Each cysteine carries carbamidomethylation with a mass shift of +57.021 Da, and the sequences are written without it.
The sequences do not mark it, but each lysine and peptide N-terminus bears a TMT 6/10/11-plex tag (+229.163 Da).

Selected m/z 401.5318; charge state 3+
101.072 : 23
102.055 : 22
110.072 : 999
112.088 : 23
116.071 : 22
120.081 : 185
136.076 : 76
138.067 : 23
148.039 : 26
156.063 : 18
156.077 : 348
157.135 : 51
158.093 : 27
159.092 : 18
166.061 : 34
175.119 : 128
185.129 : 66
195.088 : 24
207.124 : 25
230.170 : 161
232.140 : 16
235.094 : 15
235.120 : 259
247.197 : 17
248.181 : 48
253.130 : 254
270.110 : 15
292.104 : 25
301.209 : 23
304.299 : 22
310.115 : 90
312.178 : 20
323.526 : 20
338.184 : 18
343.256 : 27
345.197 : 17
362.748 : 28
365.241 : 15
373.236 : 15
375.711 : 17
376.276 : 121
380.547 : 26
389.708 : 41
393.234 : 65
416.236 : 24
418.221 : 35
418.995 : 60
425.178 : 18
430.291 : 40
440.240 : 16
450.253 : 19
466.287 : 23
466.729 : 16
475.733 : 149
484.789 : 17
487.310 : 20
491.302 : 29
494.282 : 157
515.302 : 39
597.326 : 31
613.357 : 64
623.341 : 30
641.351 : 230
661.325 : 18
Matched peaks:
m/z 110.07: immonium H
m/z 120.08: immonium F
m/z 136.08: immonium Y
m/z 138.07: y1-H2O
m/z 156.08: y1
m/z 195.09: internal HG
m/z 230.17: tag ion
m/z 235.12: y2-H2O
m/z 253.13: y2
m/z 270.11: internal GDP
m/z 310.12: internal HGD
m/z 365.24: a1
m/z 389.71: b4++
m/z 393.23: b1
m/z 418.22: b5++
m/z 425.18: y4
m/z 466.29: a2
m/z 466.73: b6-H2O++
m/z 475.73: b6++
m/z 494.28: b2
m/z 613.36: a3
m/z 623.34: b3-H2O
m/z 641.35: b3
Suggested sequence: YTFHGDPH
Estimated probability: 99%
PTMs: only the fixed ones
Calculated mass: 1201.5719 Da
Error: +1.4 ppm
Backbone bonds with an ion: 7 of 7
Observed mass: 1201.574 Da
Cleavage: one end was not made by the enzyme

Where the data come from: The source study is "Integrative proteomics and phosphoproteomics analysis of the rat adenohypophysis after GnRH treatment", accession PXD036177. Organism of origin: Rattus norvegicus. Sample details: material: adenohypophysis; multiplexed conditions: negative control and GnRH (gonadorelin) treated. Protease: trypsin. The spectra come from Q Exactive HF, and fragmentation was by HCD.